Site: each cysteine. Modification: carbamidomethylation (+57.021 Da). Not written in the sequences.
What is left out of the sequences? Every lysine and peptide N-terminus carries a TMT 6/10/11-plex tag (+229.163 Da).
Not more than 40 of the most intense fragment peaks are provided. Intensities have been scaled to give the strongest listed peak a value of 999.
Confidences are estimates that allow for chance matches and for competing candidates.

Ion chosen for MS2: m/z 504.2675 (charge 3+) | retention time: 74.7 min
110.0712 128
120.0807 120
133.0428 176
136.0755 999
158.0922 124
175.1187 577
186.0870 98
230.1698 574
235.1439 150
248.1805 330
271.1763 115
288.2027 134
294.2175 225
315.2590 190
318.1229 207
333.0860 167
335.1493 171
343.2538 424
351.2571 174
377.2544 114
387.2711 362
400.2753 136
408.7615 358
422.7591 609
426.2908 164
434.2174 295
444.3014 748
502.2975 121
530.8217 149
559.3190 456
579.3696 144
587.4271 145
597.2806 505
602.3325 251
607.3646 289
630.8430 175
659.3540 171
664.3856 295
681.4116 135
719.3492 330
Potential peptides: {"ITYGQCGDVLR": 0.99}
Molecular formula: C62[13C]4H108N17[15N]O20S | Theoretical neutral mass: 1509.7813 Da | Precursor mass error: -0.4 ppm | Explained intensity: 59% | Backbone bonds with an ion: 10 of 10 | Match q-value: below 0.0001 | Measured neutral mass: 1509.781 Da | Order taken from the database: none
Marked peaks: imm. C(cam) (133.0428); imm. Y (136.0755); y1-NH3 (158.0922); y1 (175.1187); internal-GQ (186.0870); whole tag (230.1698); y2-NH3 (271.1763); y2 (288.2027); a1 (315.2590); internal-CGD (333.0860); b1 (343.2538); y3 (387.2711); b2-H2O (426.2908); b2 (444.3014); y4 (502.2975); y5 (559.3190); a3 (579.3696); b3 (607.3646); b4 (664.3856); y6 (719.3492)

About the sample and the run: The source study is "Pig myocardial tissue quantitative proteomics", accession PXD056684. Organism(s): Sus scrofa domesticus. Proteolytic enzyme: trypsin. Setup: Orbitrap Fusion, HCD.